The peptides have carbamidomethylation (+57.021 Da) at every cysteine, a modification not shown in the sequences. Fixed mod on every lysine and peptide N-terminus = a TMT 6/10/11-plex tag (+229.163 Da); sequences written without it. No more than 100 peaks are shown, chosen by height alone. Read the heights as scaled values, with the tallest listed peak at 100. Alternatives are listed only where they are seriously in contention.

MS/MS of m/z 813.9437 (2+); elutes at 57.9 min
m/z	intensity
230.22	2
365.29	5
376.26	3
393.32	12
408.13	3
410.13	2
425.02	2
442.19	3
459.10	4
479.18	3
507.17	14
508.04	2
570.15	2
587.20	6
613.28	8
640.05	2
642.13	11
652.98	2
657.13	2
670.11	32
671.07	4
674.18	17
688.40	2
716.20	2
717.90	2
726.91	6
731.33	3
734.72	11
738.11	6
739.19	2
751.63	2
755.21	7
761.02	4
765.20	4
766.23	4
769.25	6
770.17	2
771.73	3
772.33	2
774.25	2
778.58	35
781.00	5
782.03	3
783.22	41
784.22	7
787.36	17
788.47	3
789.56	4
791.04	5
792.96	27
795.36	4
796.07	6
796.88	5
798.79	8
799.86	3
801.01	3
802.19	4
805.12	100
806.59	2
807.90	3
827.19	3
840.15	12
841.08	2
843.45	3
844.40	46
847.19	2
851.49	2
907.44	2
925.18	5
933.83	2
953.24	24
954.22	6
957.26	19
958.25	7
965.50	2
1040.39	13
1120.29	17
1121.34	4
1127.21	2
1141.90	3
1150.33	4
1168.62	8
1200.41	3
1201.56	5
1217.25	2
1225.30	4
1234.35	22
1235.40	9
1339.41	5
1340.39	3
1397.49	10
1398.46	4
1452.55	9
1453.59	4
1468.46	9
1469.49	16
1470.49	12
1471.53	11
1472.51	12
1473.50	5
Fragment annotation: y4 at 459.10; b2 at 507.17; b2 isotope at 508.04; y5-NH3 at 570.15; y5 at 587.20; a3 at 642.13; b3-NH3 at 652.98; y6-NH3 at 657.13; b3 at 670.11; b3 isotope at 671.07; y6 at 674.18; a4 at 755.21; b4-H2O at 765.20; b4-NH3 at 766.23; y7-H2O at 769.25; b4 at 783.22; b4 isotope at 784.22; y7 at 787.36; y7 isotope at 788.47; precursor-H2O^2 at 805.12; y8-NH3 at 827.19; b5 at 840.15; b5 isotope at 841.08; y8 at 844.40; b6 at 953.24; b6 isotope at 954.22; y9 at 957.26; y9 isotope at 958.25; b7 at 1040.39; y10 at 1120.29; y10 isotope at 1121.34; b8-H2O at 1150.33; b8 at 1168.62; b9 at 1225.30; y11 at 1234.35; y11 isotope at 1235.40; b10 at 1339.41; b10 isotope at 1340.39; b11 at 1452.55; b11 isotope at 1453.59
Putative peptide: YNYIGLSQGNLR
Chance of being right: 0.99
Not ruled out: none in contention
Calculated mass: 1625.8728 Da
Mass error: +0.0 ppm
Cleavages seen: 11 of 11
Protein: Ran-binding protein 10 (Ranbp10, Q6VN19)
Location: 63-74
Taxon: Mus musculus
Residues whose order the peaks leave open: none

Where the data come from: Organism: Mus musculus. Protease: trypsin. For these spectra the fragmentation method was CID. Low-resolution MS/MS; allow 0.5 m/z on fragment masses.